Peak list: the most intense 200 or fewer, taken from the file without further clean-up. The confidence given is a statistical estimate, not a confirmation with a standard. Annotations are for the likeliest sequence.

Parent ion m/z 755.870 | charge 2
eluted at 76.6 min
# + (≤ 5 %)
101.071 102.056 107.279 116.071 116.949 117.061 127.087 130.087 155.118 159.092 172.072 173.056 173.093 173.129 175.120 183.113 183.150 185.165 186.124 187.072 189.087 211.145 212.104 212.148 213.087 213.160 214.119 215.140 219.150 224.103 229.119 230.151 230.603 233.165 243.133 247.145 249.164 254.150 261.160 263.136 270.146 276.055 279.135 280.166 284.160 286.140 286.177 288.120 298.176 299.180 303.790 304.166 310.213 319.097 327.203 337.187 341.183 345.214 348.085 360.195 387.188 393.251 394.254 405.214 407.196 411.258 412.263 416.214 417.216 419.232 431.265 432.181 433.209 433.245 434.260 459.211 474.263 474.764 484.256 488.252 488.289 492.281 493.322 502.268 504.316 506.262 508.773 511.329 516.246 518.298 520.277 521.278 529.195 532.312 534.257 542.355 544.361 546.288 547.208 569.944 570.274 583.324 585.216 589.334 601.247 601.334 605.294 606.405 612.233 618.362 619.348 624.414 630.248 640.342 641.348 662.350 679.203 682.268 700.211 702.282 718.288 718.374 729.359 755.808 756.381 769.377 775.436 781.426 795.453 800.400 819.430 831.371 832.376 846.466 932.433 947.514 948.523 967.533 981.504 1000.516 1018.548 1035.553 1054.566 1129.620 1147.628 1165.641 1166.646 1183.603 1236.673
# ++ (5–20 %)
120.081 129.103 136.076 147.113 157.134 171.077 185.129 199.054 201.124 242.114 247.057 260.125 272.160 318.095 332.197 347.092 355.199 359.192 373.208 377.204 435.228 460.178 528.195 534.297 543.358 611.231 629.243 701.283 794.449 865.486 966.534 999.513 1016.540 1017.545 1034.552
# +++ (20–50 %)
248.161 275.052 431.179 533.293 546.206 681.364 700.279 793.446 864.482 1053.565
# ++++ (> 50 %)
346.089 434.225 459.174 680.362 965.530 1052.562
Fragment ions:
147.113 y1
248.161 y2
377.204 y3
434.225 y4
533.293 y5
680.362 y6
793.446 y7
864.482 y8
965.530 y9
1052.562 y10
1165.641 y11
583.324 y11++
1236.673 y12
275.052 b2
346.089 b3
459.174 b4
546.206 b5
718.288 b7
831.371 b8
129.103 y1-H2O
130.087 y1-NH3
230.151 y2-H2O
359.192 y3-H2O
416.214 y4-H2O
662.350 y6-H2O
775.436 y7-H2O
846.466 y8-H2O
947.514 y9-H2O
474.263 y9-H2O++
1034.552 y10-H2O
1147.628 y11-H2O
528.195 b5-H2O
629.243 b6-H2O
700.279 b7-H2O
247.057 a2
318.095 a3
431.179 a4
157.134 internal-AL-CO
171.077 internal-ST-H2O
173.093 internal-TA
173.129 internal-LS-CO
183.113 internal-LS-H2O
185.129 internal-AL
187.072 internal-GE
189.087 internal-ST
201.124 internal-LS
219.150 internal-FV-CO
233.165 internal-IF-CO
242.114 internal-STA-H2O
247.145 internal-FV
254.150 internal-ALS-H2O
260.125 internal-STA
261.160 internal-IF
272.160 internal-ALS
286.140 internal-VGE
286.177 internal-TAI
288.120 internal-GET
304.166 internal-FVG
332.197 internal-AIF
373.208 internal-ALST
387.188 internal-VGET
431.265 internal-AIFV
433.209 internal-FVGE
433.245 internal-TAIF
102.056 E immonium
120.081 F immonium
249.164 y2 13C
276.055 b2 13C
319.097 a3 13C
347.092 b3 13C
360.195 y3-H2O 13C
417.216 y4-H2O 13C
432.181 a4 13C
435.228 y4 13C
460.178 b4 13C
474.764 y9-H2O++ 13C
529.195 b5-H2O 13C
534.297 y5 13C
547.208 b5 13C
630.248 b6-H2O 13C
681.364 y6 13C
701.283 b7-H2O 13C
702.282 b7-H2O 13C2
794.449 y7 13C
795.453 y7 13C2
832.376 b8 13C
865.486 y8 13C
948.523 y9-H2O 13C
966.534 y9 13C
967.533 y9 13C2
1035.553 y10-H2O 13C
1053.565 y10 13C
1054.566 y10 13C2
1166.646 y11 13C
Putative peptide: C(+39.99)MALSTAIFVGETK
Reliability: 75%
Other contenders: other (25%)

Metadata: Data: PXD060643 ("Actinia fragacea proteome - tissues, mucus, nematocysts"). The biological source of the sample is Actinia fragacea. The digestion used trypsin. How were the spectra acquired? On Q Exactive HF, using HCD.